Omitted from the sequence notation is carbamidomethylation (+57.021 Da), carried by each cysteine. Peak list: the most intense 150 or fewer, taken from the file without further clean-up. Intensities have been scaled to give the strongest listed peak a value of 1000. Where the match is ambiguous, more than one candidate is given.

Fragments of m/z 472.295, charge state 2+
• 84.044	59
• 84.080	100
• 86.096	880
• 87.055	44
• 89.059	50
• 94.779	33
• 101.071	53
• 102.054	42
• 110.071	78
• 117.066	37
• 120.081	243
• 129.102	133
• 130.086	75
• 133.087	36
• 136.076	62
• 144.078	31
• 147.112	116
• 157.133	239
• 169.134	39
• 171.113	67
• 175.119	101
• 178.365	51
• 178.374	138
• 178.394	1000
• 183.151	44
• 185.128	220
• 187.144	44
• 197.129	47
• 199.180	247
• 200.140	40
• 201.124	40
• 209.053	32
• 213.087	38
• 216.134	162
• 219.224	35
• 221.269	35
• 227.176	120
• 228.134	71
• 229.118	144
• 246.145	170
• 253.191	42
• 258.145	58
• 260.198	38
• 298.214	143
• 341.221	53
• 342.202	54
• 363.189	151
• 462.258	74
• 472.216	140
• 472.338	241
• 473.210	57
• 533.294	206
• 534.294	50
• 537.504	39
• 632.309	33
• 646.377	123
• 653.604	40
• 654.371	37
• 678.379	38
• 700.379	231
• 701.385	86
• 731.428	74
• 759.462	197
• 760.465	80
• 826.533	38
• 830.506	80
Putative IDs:
  IALIAVSEK, 99%
Monoisotopic mass: 942.5750 Da | Bond coverage: 7 of 8 | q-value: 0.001 | From protein: N-fatty-acyl-amino acid synthase/hydrolase PM20D1 (PM20D1, Q6GTS8) | Protein's organism: Homo sapiens | Measured neutral mass: 942.575 Da | Cleavage: one end was not made by the enzyme | Order not shown by the fragments: S7-E8
Peak labels: 84.044: imm(E-H2O), 84.080: imm(K-NH3), 86.096: imm(L/I), 102.054: imm(E), 129.102: y1-H2O, 130.086: y1-NH3, 147.112: y1, 157.133: a2, 185.128: b2, 258.145: y2-H2O, 298.214: b3, 363.189: y3, 462.258: y4, 533.294: y5, 534.294: y5 iso1, 646.377: y6, 759.462: y7, 760.465: y7 iso1, 830.506: y8

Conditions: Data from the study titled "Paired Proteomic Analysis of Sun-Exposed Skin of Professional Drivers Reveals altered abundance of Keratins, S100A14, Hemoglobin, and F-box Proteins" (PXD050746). Sample origin: Homo sapiens. Recorded for this sample: material: facial skin (microdermabrasion sample). The enzyme used for digestion was trypsin. Precursors were fragmented using HCD; instrument: Orbitrap Fusion Lumos.